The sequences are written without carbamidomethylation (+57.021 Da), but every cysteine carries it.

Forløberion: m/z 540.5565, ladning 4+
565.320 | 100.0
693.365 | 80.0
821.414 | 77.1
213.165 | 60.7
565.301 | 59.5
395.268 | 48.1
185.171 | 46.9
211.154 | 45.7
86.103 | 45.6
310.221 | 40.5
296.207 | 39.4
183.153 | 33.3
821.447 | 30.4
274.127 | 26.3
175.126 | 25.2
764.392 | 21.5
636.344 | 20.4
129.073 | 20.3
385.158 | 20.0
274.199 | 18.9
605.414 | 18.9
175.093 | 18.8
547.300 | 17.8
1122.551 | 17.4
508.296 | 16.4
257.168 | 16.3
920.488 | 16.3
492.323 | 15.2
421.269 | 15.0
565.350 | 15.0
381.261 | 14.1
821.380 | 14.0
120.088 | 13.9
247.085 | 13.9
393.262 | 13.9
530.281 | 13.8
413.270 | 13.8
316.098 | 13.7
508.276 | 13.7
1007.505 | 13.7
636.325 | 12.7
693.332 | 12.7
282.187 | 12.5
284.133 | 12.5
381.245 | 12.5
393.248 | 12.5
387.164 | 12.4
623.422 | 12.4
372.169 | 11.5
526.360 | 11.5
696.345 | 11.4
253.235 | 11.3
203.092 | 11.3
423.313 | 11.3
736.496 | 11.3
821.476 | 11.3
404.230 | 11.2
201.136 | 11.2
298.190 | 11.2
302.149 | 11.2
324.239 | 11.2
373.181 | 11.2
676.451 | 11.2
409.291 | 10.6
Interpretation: LVLSLPLVAMDSVGAGAGSFVR (almost certain)
PTMs: none
Molecular formula: C97H163N25O28S
Error: +6.9 ppm
Explained intensity: 45%
Precursor neutral mass: 2158.197 Da
Interpreted peaks: 175.13 [y1+]; 185.17 [a2+]; 213.17 [b2+]; 257.17 [y2-NH3+]; 302.15 [VAM internal]; 381.25 [PLVA internal]; 395.27 [b4-H2O+]; 404.23 [y3-NH3+]; 413.27 [b4+]; 421.27 [y3+]; 508.30 [y4+]; 526.36 [b5+]; 547.30 [y5-H2O+]; 565.30 [y5+]; 605.41 [b6-H2O+]; 623.42 [b6+]; 636.34 [y6+]; 693.37 [y7+]; 736.50 [b7+]; 764.39 [y8+]; 821.41 [y9+]; 920.49 [y10+]; 1007.51 [y11+]; 1122.55 [y12+]

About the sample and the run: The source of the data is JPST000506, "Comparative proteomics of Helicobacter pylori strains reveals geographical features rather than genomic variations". Experimental condition: organism: Helicobacter pylori. The protease used was trypsin.